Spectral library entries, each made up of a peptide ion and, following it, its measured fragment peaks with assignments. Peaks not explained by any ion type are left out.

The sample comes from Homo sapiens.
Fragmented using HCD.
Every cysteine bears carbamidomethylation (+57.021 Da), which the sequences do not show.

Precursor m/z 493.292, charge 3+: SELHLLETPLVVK
(1011.641 19%) [y9]
(898.555 12%) [y8]
(822.435 40%) [b7]
(785.471 25%) [y7]
(693.389 30%) [b6]
(656.434 22%) [y6]
(580.305 51%) [b5]
(555.386 100%) [y5]
(552.315 8%) [a5]
(467.224 50%) [b4]
(458.333 16%) [y4]
(439.231 13%) [a4]
(409.279 13%) [PLVV internal]
(364.233 25%) [LHL internal]
(345.250 31%) [y3]
(310.213 49%) [PLV internal]
(278.197 52%) [y5++]
(251.150 55%) [LH internal]
(246.181 37%) [y2]
(223.155 15%) [LH-CO internal]
(217.082 37%) [b2]
(211.144 43%) [PL internal]
(189.087 71%) [a2]
(183.149 23%) [PL-CO internal]
(147.113 57%) [y1]
(130.086 27%) [y1-NH3]
(129.102 30%) [y1-H2O]
(110.072 37%) [immonium H]
(102.055 28%) [immonium E]
Confidence in the match: near certain

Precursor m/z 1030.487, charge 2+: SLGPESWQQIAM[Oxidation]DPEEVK
(1576.697 9%) [y13]
(1303.614 22%) [y11]
(1286.606 9%) [y11-NH3]
(1175.545 29%) [y10]
(1126.539 8%) [b10]
(1047.499 35%) [y9]
(1013.456 8%) [b9]
(934.414 54%) [y8]
(930.421 12%) [y16++]
(902.411 25%) [y15++ iso1]
(901.911 12%) [y15++]
(885.397 11%) [b8]
(863.381 22%) [y7]
(757.347 7%) [b7]
(716.340 20%) [y6]
(601.320 100%) [y5]
(466.228 9%) [b5-H2O]
(375.223 6%) [y3]
(356.145 8%) [PEE internal]
(284.124 23%) [GPE internal]
(246.181 27%) [y2]
(227.102 29%) [PE internal]
(173.129 7%) [a2]
(147.113 24%) [y1]
(130.087 7%) [y1-NH3]
(129.102 12%) [y1-H2O]
Confidence in the match: near certain

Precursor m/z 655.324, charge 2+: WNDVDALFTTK
(1123.562 25%) [y10]
(1009.516 23%) [y9]
(894.483 14%) [y8]
(795.425 36%) [y7]
(680.400 21%) [y6]
(609.359 10%) [y5]
(496.276 13%) [y4]
(416.156 13%) [b3]
(399.128 22%) [b3-NH3]
(349.207 23%) [y3]
(301.129 11%) [b2]
(284.103 37%) [b2-NH3]
(248.161 16%) [y2]
(159.092 100%) [immonium W]
(147.113 21%) [y1]
(129.102 17%) [y1-H2O]
(120.081 50%) [immonium F]
Confidence in the match: near certain